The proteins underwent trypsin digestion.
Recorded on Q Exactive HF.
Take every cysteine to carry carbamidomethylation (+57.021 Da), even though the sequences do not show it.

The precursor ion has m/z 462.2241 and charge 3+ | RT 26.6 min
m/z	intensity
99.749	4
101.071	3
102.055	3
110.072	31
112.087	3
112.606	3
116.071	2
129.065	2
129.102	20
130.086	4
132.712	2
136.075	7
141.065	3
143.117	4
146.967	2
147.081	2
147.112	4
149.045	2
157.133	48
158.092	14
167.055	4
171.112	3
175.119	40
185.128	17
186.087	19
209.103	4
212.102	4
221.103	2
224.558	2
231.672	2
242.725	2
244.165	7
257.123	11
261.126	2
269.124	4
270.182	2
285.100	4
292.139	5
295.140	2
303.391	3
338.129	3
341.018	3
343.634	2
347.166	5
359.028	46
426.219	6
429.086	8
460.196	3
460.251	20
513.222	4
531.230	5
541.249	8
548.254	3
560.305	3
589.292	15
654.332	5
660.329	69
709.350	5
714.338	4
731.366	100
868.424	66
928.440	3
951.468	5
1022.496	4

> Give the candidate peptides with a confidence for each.
LANAM[Oxidation]HAAELGDR, 99%

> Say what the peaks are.
E immonium (102.055); H immonium (110.072); R-NH3 immonium (112.087); a(2) (157.133); y(1)-NH3 (158.092); y(1) (175.119); b(2) (185.128); AN internal (186.087); HA internal (209.103); ANA internal (257.123); M[Oxidation]H internal (285.100); y(3) (347.166); y(4) (460.251); y(5) (589.292); y(6) (660.329); y(7)-NH3 (714.338); y(7) (731.366); y(8) (868.424); y(9)-CH4SO (951.468); y(10)-CH4SO (1022.496)
Looks chimeric with: GLVLDHGGR [z=2] - b(2) (171.112); b(3) (270.182); y(4) (426.219); y(5) (541.249); y(6) (654.332)